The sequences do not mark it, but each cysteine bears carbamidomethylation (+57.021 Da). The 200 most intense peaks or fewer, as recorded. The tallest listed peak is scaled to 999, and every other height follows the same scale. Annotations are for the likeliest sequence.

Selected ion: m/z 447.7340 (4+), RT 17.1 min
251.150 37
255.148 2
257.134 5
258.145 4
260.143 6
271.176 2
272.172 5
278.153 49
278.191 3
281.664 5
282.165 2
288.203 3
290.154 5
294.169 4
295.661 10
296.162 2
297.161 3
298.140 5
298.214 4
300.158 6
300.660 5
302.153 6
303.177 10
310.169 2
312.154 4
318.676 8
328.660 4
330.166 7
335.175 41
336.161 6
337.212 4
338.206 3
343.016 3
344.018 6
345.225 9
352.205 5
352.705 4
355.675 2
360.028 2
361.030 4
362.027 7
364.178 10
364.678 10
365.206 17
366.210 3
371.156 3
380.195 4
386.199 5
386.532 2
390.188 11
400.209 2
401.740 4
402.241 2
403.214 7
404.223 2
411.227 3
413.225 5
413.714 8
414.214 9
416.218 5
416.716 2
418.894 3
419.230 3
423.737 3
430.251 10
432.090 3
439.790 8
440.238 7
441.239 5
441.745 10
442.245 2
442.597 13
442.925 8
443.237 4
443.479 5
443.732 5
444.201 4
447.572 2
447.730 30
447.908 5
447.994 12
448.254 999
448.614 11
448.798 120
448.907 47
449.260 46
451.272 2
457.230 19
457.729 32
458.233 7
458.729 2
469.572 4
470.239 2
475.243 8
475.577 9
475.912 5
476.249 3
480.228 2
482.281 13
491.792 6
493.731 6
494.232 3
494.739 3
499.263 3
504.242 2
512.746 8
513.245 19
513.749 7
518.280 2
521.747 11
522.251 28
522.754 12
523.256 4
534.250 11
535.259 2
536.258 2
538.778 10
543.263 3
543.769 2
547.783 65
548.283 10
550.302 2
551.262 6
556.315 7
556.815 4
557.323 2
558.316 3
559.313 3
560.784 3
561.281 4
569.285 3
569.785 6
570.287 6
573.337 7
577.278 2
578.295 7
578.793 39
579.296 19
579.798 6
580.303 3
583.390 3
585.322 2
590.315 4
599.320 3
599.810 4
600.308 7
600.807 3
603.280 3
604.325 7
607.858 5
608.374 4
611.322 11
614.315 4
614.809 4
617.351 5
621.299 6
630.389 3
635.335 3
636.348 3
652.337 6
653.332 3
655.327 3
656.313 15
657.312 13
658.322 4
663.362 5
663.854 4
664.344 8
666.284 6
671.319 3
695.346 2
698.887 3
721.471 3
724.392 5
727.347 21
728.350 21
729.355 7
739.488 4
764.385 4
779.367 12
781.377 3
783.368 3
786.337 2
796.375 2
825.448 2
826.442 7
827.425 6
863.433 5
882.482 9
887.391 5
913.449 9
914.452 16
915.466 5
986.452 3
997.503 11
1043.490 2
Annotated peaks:
272.172,y2
403.214,y3
534.250,y4
671.319,y5
336.161,y5²⁺
786.337,y6
887.391,y7
444.201,y7²⁺
986.452,y8
493.731,y8²⁺
543.263,y9²⁺
599.810,y10²⁺
400.209,y10³⁺
475.243,y12³⁺
365.206,b3
590.315,b5
295.661,b5²⁺
352.205,b6²⁺
401.740,b7²⁺
451.272,b8²⁺
559.313,b10²⁺
418.894,b11³⁺
255.148,y2-NH3
655.327,y11-NH3²⁺
550.302,b10-H2O²⁺
337.212,a3
443.237,p-H2O⁴⁺
443.479,p-NH3⁴⁺
296.162,b5²⁺ iso1
352.705,b6²⁺ iso1
366.210,b3 iso1
402.241,b7²⁺ iso1
419.230,b11³⁺ iso1
443.732,p-NH3⁴⁺ iso1
475.577,y12³⁺ iso1
475.912,y12³⁺ iso2
476.249,y12³⁺ iso3
494.232,y8²⁺ iso1
535.259,y4 iso1
543.769,y9²⁺ iso1
Likeliest peptide: ARHPQLVVTDHMMPR 0.90
Mods: none
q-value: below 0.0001
Protein: histidine kinase (MXAN_4432, Q1D420)
Species: Myxococcus xanthus
Neutral mass: 1786.907 Da
Another precursor seems to contribute: ALLESVASEHGAR (3+), giving b3 298.214, y3 303.177, y4 440.238, y5 569.285, y6 656.313, y7 727.347, y9 913.449

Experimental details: The biological source of the sample is Myxococcus xanthus DK 1622. Enzymatic digestion was performed using trypsin. MS2 spectra: HCD, acquired on Orbitrap Exploris 480.